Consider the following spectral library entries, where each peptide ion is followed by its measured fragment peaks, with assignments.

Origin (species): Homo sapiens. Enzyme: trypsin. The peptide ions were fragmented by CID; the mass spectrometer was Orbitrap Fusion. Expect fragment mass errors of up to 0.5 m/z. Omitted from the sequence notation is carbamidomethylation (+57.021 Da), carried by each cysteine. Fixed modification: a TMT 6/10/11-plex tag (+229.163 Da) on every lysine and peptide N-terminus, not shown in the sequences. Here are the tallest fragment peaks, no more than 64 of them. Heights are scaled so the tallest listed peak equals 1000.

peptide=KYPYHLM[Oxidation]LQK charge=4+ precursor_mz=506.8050
[180.08, 19]
[230.16, 27]
[243.80, 20]
[261.10, 20]
[309.32, 19]
[350.64, 19]
[374.03, 46]
[376.19, 139] (y1)
[377.22, 29] (y1 isotope)
[383.30, 192]
[407.61, 17]
[411.93, 22]
[421.20, 146] (b6 3+)
[422.94, 19]
[424.52, 19]
[428.49, 31]
[430.92, 20]
[432.26, 25]
[433.24, 17]
[437.82, 30]
[439.17, 48]
[439.96, 39]
[448.77, 114]
[449.84, 16]
[464.24, 39]
[470.21, 470] (b7 3+)
[471.57, 21]
[472.35, 55]
[474.59, 26]
[475.42, 24]
[477.31, 25]
[479.10, 25]
[486.40, 179] (y2-H2O)
[487.40, 141]
[488.63, 21]
[489.28, 18]
[491.36, 1000]
[495.15, 63]
[496.90, 18]
[498.25, 55]
[500.58, 16]
[513.39, 15]
[529.19, 21]
[541.06, 18]
[543.49, 22]
[544.21, 28]
[545.25, 30]
[546.29, 26]
[550.64, 66]
[552.48, 23]
[560.55, 95]
[574.54, 517] (b5 2+)
[601.67, 31]
[602.70, 30]
[617.32, 173] (y3)
[618.36, 57] (y3 isotope)
[623.65, 141]
[631.08, 157] (b6 2+)
[672.57, 20]
[700.28, 31]
[704.41, 24] (b7 2+)
[705.21, 16]
[761.21, 15]
[764.33, 29] (y4)
Confidence: 95%

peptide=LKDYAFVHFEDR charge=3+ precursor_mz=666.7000
[230.20, 99]
[290.14, 123] (y2)
[327.72, 84]
[363.64, 107]
[376.33, 84]
[377.84, 354]
[408.36, 1000] (b3 2+)
[412.74, 109]
[413.63, 138]
[441.79, 240]
[489.82, 209] (b4 2+)
[511.30, 84]
[525.54, 248] (b5 2+)
[529.27, 81]
[566.22, 87] (y4)
[585.11, 130]
[586.49, 75]
[592.75, 80] (y9 2+)
[594.47, 113]
[599.13, 489] (b6 2+)
[608.78, 91] (b11 3+)
[609.83, 81]
[631.21, 394]
[634.65, 188]
[635.58, 100]
[637.29, 188]
[640.56, 264]
[645.19, 585]
[646.88, 250]
[648.55, 452] (b7 2+)
[652.14, 104]
[654.12, 140]
[655.19, 205]
[657.72, 310]
[688.09, 70]
[703.32, 240] (y5)
[717.04, 292] (b8 2+)
[730.72, 92]
[745.58, 234]
[786.51, 77]
[790.41, 127] (b9 2+)
[792.44, 76]
[802.29, 119] (y6)
[803.51, 83]
[809.30, 159]
[810.21, 99]
[812.22, 83]
[815.34, 105]
[835.74, 132]
[836.75, 127]
[855.03, 458] (b10 2+)
[884.85, 76]
[890.83, 119]
[891.80, 108]
[912.60, 650] (b11 2+)
[919.70, 825]
[920.94, 531]
[922.16, 548]
[949.20, 89]
[954.81, 219]
[955.64, 120]
[1183.23, 200]
[1184.14, 98]
[1295.59, 98] (b7)
Confidence: 99%

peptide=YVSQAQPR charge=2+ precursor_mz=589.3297
[230.18, 145]
[255.16, 143] (y2-NH3)
[272.28, 53] (y2)
[345.22, 36]
[358.40, 38]
[365.29, 57] (a1)
[376.29, 114]
[393.25, 181] (b1)
[464.25, 36] (a2)
[471.31, 61] (y4)
[483.31, 44]
[492.41, 164] (b2)
[523.10, 60]
[525.33, 55]
[527.35, 40]
[531.50, 58]
[535.14, 44]
[536.08, 67]
[537.26, 237]
[539.59, 39]
[545.38, 70]
[549.93, 45]
[553.46, 87]
[555.10, 51]
[556.24, 37]
[557.29, 144]
[557.94, 146]
[558.97, 101]
[560.17, 300]
[561.66, 60]
[562.87, 116]
[565.89, 164]
[567.85, 450]
[569.14, 212]
[571.30, 349]
[572.35, 235]
[573.39, 67]
[574.29, 1000]
[576.62, 56]
[577.55, 162]
[578.32, 98]
[580.56, 819] (parent-H2O 2+)
[583.50, 256]
[598.39, 46]
[599.32, 41]
[607.34, 38]
[686.33, 198] (y6)
[707.33, 120] (b4)
[778.37, 124] (b5)
[781.83, 47]
[785.28, 259] (y7)
[786.35, 38] (y7 isotope)
[795.57, 80]
[796.50, 78]
[804.71, 74]
[811.59, 37]
[860.58, 96]
[878.22, 40]
[906.53, 372] (b6)
[948.21, 104]
[1019.24, 501]
[1020.27, 169]
[1021.33, 86]
[1023.38, 48]
Confidence: 99%

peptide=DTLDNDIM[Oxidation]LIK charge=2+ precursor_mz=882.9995
[345.26, 12]
[376.39, 42]
[489.37, 15]
[491.41, 11]
[559.43, 11]
[602.54, 15]
[638.36, 18]
[674.48, 101] (b4)
[685.47, 14]
[725.35, 31]
[726.34, 16]
[747.10, 11]
[771.77, 11]
[778.55, 18]
[788.32, 12] (b5)
[795.15, 13]
[798.58, 37]
[803.52, 16]
[804.78, 11]
[816.04, 23]
[822.64, 11]
[828.93, 12]
[840.79, 11]
[842.26, 60]
[847.99, 12]
[849.29, 16]
[851.01, 1000]
[852.68, 66]
[854.13, 34]
[856.33, 85]
[858.18, 10]
[861.21, 29]
[862.45, 72] (y5)
[865.06, 29]
[866.55, 19]
[867.47, 18]
[868.40, 12]
[871.16, 36]
[874.21, 51]
[896.43, 23]
[903.31, 96] (b6)
[905.14, 32]
[925.86, 14]
[929.58, 14]
[935.66, 53]
[958.26, 17]
[961.69, 18]
[964.48, 30]
[997.29, 10]
[1007.41, 17]
[1016.44, 29] (b7)
[1027.61, 42]
[1044.39, 11]
[1091.31, 41]
[1092.33, 14]
[1159.86, 17]
[1163.25, 10]
[1276.44, 11]
[1325.53, 15]
[1356.64, 10]
[1389.60, 25] (b10)
[1420.67, 13]
[1542.87, 19]
[1606.86, 20]
Confidence: 90%